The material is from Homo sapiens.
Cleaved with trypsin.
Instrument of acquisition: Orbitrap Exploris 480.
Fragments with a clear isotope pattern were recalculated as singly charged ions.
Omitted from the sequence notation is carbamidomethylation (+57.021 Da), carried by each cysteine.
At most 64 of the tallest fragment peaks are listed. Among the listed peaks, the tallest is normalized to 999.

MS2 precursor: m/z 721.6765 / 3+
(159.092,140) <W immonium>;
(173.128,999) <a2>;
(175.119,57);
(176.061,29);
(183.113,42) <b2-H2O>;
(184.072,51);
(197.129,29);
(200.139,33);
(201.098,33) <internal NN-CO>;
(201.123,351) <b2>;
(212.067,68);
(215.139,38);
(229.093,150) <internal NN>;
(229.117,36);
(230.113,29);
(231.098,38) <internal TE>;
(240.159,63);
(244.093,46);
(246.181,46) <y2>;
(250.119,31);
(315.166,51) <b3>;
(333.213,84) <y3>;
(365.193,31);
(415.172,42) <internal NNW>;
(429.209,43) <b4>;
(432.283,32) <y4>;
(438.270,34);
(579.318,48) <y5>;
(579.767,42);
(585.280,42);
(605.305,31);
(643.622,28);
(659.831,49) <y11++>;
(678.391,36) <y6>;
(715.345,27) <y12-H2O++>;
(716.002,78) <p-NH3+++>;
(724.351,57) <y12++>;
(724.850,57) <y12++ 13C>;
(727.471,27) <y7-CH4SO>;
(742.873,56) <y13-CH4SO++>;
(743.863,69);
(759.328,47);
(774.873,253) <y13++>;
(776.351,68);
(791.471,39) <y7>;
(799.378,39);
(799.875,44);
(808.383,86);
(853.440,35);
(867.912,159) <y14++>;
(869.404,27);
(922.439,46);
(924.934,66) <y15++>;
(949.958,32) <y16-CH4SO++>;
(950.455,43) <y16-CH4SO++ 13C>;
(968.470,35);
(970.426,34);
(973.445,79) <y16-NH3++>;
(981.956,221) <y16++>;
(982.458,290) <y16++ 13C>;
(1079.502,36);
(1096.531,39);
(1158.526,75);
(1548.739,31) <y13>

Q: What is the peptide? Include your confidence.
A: TVNNWTEECTHLVM(ox)VSVK (99%)

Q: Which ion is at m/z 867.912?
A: That peak, m/z 867.912, is y14++: the last 14 residues (WTEECTHLVMVSVK), charge 2+.

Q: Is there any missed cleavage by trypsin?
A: No site was missed.